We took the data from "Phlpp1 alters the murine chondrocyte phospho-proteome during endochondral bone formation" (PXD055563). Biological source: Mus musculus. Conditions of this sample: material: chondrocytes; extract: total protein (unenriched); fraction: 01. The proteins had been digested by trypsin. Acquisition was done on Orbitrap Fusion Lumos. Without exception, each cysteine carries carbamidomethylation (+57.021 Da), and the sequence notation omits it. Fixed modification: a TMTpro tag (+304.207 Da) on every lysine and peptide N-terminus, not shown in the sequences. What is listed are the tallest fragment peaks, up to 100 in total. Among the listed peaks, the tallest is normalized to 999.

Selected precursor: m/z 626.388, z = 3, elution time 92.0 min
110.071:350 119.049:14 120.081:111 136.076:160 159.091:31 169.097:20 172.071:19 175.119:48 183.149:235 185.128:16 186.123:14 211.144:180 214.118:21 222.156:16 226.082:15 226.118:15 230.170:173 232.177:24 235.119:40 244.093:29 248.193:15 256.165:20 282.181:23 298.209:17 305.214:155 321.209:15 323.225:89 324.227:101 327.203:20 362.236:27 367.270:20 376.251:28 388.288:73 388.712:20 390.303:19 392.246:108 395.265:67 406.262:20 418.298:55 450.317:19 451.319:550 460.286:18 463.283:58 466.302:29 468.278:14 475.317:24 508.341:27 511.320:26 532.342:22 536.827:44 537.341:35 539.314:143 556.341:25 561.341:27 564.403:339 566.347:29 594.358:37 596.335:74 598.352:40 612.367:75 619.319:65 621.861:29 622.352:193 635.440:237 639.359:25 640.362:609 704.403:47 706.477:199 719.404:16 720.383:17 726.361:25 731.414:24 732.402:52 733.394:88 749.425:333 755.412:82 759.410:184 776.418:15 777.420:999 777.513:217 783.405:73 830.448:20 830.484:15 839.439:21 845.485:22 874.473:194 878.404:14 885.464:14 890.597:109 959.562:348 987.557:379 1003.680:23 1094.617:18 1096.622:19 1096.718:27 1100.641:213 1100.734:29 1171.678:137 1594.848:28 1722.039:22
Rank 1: SFTHPLLAAALK
Estimated confidence: 99%
Alternatives: none close
Mods: only the fixed ones | Formula: C76[13C]14H147N17[15N]4O21 | Matched intensity: 76% | Bond coverage: 11 of 11 | Protein: Transducin beta-like protein 2 (Tbl2, Q9R099) | Measured neutral mass: 1876.142 Da | Order not fixed by the main ion series: none
Annotated peaks:
110.071	Imm-H
120.081	Imm-F
183.149	int PL-CO
185.128	int LA
211.144	int PL
214.118	int AAA
235.119	int HP
256.165	int LAA
298.209	int LLA
305.214	whole tag
324.227	int PLL
327.203	int LAAA
392.246	b1
395.265	int PLLA
451.319	y1
466.302	int PLLAA
511.320	a2
537.341	int PLLAAA
539.314	b2
564.403	y2
612.367	a3
621.861	b9^2
622.352	b3-H2O
635.440	y3
640.362	b3
706.477	y4
749.425	a4
759.410	b4-H2O
777.420	b4
777.513	y5
874.473	b5
890.597	y6
959.562	a6
987.557	b6
1003.680	y7
1100.641	b7
1100.734	y8
1171.678	b8